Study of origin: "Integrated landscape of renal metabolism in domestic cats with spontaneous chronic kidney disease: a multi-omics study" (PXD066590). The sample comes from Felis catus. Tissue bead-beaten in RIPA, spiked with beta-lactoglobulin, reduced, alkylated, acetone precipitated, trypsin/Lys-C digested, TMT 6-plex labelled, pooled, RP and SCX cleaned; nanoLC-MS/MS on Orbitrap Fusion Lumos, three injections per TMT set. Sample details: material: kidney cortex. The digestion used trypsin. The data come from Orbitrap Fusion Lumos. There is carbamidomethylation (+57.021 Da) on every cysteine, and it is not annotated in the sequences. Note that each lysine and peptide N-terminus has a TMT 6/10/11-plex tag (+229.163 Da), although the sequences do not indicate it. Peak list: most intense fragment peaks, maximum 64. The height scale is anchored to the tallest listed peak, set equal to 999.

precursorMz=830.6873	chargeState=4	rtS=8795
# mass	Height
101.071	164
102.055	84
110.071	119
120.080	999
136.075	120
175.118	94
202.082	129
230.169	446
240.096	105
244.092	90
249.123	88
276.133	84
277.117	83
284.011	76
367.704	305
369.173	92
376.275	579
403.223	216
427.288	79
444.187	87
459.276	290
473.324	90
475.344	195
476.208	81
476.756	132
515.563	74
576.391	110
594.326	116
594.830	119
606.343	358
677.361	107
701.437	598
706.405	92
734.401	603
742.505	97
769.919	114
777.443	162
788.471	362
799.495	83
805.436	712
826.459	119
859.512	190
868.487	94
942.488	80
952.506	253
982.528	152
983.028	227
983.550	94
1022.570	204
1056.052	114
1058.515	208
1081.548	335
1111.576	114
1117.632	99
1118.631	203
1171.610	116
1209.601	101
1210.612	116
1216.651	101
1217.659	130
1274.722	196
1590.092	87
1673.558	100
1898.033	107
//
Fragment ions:
376.275 → y1
475.344 → y2
701.437 → y4
788.471 → y5
859.512 → y6
1022.570 → y7
1216.651 → y9
677.361 → y10++
982.528 → y16++
459.276 → b3
606.343 → b4
734.401 → b5
805.436 → b6
952.506 → b7
1081.548 → b8
1209.601 → b9
1111.576 → y18-NH3++
706.405 → a5
777.443 → a6
249.123 → internal TF
276.133 → internal FQ
277.117 → internal FE
101.071 → imm. Q
102.055 → imm. E
110.071 → imm. H
120.080 → imm. F
136.075 → imm. Y
230.169 → tag ion
983.028 → y16++ 13C
1210.612 → b9 13C
1217.659 → y9 13C
Possible peptides:
1. AGTFQAFEQFGQQLLAHGHYASPEVK: high, 99%
Mods: only the fixed ones
Elemental formula: C147[13C]8H229N37[15N]2O42
Theoretical neutral mass: 3318.7191 Da
Mass error: +0.3 ppm
Backbone bonds with an ion: 16 of 25
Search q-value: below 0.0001
Protein: Spectrin alpha, non-erythrocytic 1 (SPTAN1, A0ABI8AFI9)
Position in protein: 1392-1417
Organism: Felis catus
Neutral mass: 3318.720 Da
Residues the ladder does not order: A1-T3, G11-A16, G18-H19, P23-E24